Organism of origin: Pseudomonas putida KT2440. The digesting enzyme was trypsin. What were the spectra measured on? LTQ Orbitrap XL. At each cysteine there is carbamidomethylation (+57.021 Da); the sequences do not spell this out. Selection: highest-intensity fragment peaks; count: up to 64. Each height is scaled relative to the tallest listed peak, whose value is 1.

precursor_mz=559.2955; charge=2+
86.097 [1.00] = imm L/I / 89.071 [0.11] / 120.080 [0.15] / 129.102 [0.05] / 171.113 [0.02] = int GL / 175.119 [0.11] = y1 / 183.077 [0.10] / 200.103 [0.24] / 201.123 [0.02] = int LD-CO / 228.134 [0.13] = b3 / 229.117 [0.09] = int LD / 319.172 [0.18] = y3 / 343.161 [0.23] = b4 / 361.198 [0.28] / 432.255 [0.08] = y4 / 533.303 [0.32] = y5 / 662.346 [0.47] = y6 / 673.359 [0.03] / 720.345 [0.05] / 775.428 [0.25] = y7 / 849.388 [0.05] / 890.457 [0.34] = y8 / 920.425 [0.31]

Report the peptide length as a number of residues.
It has 11 residues.

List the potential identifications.
- GGLDLETLGSR [99%]

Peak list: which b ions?
b3 and b4.